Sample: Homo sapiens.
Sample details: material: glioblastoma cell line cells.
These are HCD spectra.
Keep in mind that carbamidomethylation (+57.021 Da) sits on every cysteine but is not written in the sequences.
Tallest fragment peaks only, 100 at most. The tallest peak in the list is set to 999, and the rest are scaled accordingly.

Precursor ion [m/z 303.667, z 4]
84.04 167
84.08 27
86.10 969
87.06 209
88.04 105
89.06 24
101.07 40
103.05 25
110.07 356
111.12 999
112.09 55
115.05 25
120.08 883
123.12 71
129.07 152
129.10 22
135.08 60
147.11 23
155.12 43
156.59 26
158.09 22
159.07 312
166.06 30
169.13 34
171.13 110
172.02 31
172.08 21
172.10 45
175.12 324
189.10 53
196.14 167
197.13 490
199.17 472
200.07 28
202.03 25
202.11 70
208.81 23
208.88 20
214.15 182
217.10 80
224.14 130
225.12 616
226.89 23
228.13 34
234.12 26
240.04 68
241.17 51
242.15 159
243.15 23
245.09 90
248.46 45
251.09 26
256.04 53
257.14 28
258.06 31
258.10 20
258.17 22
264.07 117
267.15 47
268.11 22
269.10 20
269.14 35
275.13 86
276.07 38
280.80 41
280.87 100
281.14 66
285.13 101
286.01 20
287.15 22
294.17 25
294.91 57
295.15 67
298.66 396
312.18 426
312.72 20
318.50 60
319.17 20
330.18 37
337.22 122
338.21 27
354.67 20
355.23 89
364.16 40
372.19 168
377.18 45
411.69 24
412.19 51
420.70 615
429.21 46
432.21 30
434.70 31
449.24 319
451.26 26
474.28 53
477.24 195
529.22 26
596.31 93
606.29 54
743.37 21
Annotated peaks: imm. Q-17 84.04, imm. L/I 86.10, imm. N 87.06, a1 101.07, imm. H 110.07, imm. R-17 112.09, imm. F 120.08, y2^2 156.59, y1-17 158.09, y1 175.12, a2 214.15, b2-18 224.14, y3^2 225.12, int LN 228.13, b2 242.15, y5^3 248.46, int FH-28 257.14, int HH 275.13, int FH 285.13, y2-18 294.17, y2-17 295.15, y4^2 298.66, y2 312.18, b3-18 337.22, b3-17 338.21, b3 355.23, y5^2 372.19, y6-17^2 420.70, y6^2 429.21, y3-17 432.21, y3 449.24, b4-18 451.26, y7-17^2 477.24, y4 596.31, y5 743.37
Match: QILNFFHHR
Confidence in the match: near certain
Elemental formula: C57H82N18O12
Calculated monoisotopic mass: 1210.6360 Da
Bonds covered: 7 of 8
Protein match: RAB7A-interacting MON1-CCZ1 complex subunit 1 (RIMOC1, A6NDU8)
Position in protein: 284-292
Protein's organism: Homo sapiens
Neutral mass: 1210.639 Da